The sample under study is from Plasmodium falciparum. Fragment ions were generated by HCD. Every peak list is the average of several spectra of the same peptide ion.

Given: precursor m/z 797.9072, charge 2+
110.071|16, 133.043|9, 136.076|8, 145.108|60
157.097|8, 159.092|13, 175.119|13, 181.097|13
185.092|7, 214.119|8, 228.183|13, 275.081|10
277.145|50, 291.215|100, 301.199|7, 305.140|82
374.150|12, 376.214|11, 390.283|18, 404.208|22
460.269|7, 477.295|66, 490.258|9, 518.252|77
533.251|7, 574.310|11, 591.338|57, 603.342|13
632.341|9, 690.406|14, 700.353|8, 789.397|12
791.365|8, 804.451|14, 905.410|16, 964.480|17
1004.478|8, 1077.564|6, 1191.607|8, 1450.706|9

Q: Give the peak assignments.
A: y1 +K(itraq4) = 291.215; y2 +W = 477.295; y3 +N = 591.338; y4 +V = 690.406; y5 +N = 804.451; y6 +C(cam) = 964.480; y7 +L = 1077.564; y8 +N = 1191.607; b1 +(itraq4)-C(cam) = 305.140; b2 +V = 404.208; b3 +N = 518.252; b5 +LC(cam) = 791.365; b6 +N = 905.410; b7 +V = 1004.478; y2-NH3 = 460.269; y3-NH3 = 574.310; a1 = 277.145; a2 = 376.214; a3 = 490.258; precursor-NH3^2+ = 789.397; int(VN) = 214.119; int(C(cam)N) = 275.081; int(C(cam)NV) = 374.150; Imm-C(cam) = 133.043; Imm-W = 159.092; intact tag = 145.108

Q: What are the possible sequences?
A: {"(itraq4)-C(cam)VNLC(cam)NVNWK(itraq4)": 0.99}

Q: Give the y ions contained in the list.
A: y1, y2, y3, y4, y5, y6, y7 and y8.